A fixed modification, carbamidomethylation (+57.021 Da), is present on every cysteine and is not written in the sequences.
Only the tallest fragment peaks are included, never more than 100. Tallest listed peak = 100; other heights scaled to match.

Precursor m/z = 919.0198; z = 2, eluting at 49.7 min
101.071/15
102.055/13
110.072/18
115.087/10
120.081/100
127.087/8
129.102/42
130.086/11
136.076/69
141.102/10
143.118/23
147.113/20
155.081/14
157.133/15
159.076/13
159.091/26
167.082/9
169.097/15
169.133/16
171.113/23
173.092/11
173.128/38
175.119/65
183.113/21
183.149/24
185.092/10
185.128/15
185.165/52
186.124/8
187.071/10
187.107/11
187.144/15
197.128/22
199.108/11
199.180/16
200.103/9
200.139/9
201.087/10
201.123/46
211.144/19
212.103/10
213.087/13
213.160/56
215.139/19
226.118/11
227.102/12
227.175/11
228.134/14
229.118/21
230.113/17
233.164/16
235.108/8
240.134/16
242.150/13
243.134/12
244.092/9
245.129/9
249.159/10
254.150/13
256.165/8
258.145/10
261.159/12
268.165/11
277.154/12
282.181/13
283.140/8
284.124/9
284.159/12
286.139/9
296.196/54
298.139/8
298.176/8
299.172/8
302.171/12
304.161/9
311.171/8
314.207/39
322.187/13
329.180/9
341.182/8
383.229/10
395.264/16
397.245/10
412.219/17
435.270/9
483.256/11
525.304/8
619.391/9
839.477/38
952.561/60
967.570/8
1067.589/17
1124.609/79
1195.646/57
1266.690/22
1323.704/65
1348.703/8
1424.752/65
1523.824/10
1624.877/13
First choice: IVTVTGAAGN[+0.9840]IGYALLFR, confident
PTMs: deamidation on N10
Chemical formula: C85H137N21O24
Mass error: +5.7 ppm
Share of listed intensity explained: 65%
Neutral mass: 1836.025 Da
Order not shown by the fragments: I1-V2, G12-Y13, A14-L15
Peak labels: imm(F) at 120.081 | y10 at 1124.609 | imm(Y) at 136.076 | y14 at 1424.752 | y1 at 175.119 | y13 at 1323.704 | y8 at 952.561 | y11 at 1195.646 | b2 at 213.160 | b3-H2O at 296.196 | a2 at 185.165 | int(VT) at 201.123 | b3 at 314.207 | y7 at 839.477 | int(VT-CO) at 173.128 | int(IG) at 171.113 | int(IG-CO) at 143.118 | y12 at 1266.690 | int(N[+0.9840]I) at 229.118 | int(VT-H2O) at 183.113 | y9 at 1067.589 | int(TGA) at 230.113 | int(LF-CO) at 233.164 | int(LL-CO) at 199.180 | b4-H2O at 395.264 | int(VTG-H2O) at 240.134 | int(AL-CO) at 157.133 | int(AL) at 185.128 | y2 at 322.187 | int(TG) at 159.076 | y16 at 1624.877 | int(TVT) at 302.171 | int(TVT-H2O) at 284.159 | int(LF) at 261.159 | int(LL) at 227.175 | y15 at 1523.824 | int(VTG) at 258.145 | int(TGA-H2O) at 212.103 | int(AGN[+0.9840]) at 244.092 | y5 at 619.391 | y3 at 435.270 | int(VTGA) at 329.180 | int(GN[+0.9840]I) at 286.139 | int(GAA) at 200.103 | int(YA) at 235.108

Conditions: The protease used was trypsin.